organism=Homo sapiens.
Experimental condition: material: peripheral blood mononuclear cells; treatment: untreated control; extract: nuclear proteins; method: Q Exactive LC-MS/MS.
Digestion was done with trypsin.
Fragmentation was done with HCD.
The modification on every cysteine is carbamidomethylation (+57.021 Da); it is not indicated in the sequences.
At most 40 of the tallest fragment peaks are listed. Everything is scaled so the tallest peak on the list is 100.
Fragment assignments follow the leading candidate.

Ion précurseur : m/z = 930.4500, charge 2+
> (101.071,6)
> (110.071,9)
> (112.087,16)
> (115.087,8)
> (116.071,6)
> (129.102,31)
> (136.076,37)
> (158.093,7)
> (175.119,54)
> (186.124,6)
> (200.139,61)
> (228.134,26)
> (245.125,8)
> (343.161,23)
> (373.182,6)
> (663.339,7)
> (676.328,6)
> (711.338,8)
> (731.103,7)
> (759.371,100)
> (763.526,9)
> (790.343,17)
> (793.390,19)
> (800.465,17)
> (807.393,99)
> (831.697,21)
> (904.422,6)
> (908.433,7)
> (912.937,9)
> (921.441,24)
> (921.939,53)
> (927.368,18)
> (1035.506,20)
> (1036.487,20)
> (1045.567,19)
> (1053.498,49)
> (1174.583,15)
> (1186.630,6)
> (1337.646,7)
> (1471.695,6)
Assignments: [(759.371, "y(13)++"), (807.393, "y(8)+"), (200.139, "a(2)+"), (175.119, "y(1)+"), (921.939, "parent-NH3++"), (1053.498, "b(8)+"), (136.076, "imm. Y"), (228.134, "b(2)+"), (921.441, "parent-H2O++"), (343.161, "b(3)+"), (1035.506, "y(10)+"), (112.087, "imm. R-NH3"), (1174.583, "y(11)-NH3+"), (245.125, "y(2)-NH3+"), (1337.646, "y(12)-NH3+"), (158.093, "y(1)-NH3+"), (663.339, "y(6)+"), (101.071, "imm. Q"), (373.182, "y(3)-NH3+")]
Top candidate: NIDYYRLDGSTTAQSR
Match confidence: 90%
Elemental formula: C78H122N24O29
Matched intensity: 71%
Backbone bonds with an ion: 6 of 15
Protein match: Transcriptional regulator ATRX (ATRX, P46100)
Residues: 2080-2095
Order not shown by the fragments: N1-I2, Y4-R6, L7-D8, G9-S10, T11-S15